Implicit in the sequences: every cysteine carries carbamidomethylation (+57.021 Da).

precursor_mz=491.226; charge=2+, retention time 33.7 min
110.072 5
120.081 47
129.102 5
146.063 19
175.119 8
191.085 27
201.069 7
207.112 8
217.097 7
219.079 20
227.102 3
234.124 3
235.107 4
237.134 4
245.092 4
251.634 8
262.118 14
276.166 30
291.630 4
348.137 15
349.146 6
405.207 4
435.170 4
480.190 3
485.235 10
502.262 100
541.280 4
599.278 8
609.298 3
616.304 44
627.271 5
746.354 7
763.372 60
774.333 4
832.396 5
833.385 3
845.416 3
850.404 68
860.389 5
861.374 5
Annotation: 120.08 = imm(F), 175.12 = y1, 191.09 = a2, 201.07 = b2-H2O, 207.11 = int. SF-CO, 217.10 = int. SF-H2O, 219.08 = b2, 227.10 = int. PE, 234.12 = int. FN-CO, 235.11 = int. SF, 251.63 = y4(2+), 262.12 = int. FN, 276.17 = y2, 348.14 = b3-H2O, 405.21 = y3, 480.19 = b4, 485.24 = y4-NH3, 502.26 = y4, 599.28 = y5-NH3, 616.30 = y5, 763.37 = y6, 832.40 = y7-H2O, 833.39 = y7-NH3, 850.40 = y7
Putative peptide: MSFNPETR, probability 99%
PTMs: none; Elemental formula: C41H64N12O14S; Intensity explained: 86%; Backbone bonds with an ion: 7 of 7; Source protein: WD repeat and FYVE domain-containing protein 2 (WDFY2, Q96P53); Residues: 74-81; Taxon: Homo sapiens; Order not shown by the fragments: none

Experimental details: Sample species: Homo sapiens. Method used for fragmentation: HCD.